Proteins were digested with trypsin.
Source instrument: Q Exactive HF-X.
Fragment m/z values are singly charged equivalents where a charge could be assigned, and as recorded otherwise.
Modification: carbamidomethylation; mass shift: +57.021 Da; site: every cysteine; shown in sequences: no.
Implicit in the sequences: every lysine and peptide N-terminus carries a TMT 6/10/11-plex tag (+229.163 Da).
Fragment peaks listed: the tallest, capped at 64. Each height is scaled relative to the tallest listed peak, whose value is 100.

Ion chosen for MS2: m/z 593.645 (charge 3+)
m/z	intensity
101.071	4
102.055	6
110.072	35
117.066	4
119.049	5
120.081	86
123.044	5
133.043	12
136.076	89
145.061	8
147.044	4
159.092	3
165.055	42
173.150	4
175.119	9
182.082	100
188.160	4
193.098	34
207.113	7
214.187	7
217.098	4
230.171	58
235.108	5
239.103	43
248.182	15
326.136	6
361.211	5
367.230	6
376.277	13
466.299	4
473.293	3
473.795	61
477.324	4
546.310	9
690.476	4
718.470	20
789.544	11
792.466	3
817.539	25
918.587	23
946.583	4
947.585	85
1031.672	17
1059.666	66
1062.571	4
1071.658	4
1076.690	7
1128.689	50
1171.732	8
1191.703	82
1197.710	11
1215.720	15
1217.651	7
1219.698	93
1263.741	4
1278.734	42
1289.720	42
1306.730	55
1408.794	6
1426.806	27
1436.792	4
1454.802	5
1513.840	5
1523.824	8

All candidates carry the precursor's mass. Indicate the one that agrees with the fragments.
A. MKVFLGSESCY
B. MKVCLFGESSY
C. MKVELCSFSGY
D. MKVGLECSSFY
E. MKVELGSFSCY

Best fit: C
Compare the matched b and y ions: 4 for A, 4 for B, 11 for C, 4 for D and 7 for E.

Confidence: near certain
Assignments: y1 at 182.08; b6 at 1219.70; Imm-Y at 136.08; Imm-F at 120.08; a6 at 1191.70; b5 at 1059.67; b4^2 at 473.80; whole tag at 230.17; b7 at 1306.73; y2 at 239.10; a7 at 1278.73; b3 at 817.54; a4 at 918.59; b2 at 718.47; a5 at 1031.67; Imm-C(cam) at 133.04; a3 at 789.54; int(SG) at 145.06; int(SF-CO) at 207.11; y3 at 326.14; Imm-E at 102.06; b1 at 361.21; int(SF) at 235.11; b4 at 946.58; int(SG-CO) at 117.07; a2 at 690.48; int(SF-H2O) at 217.10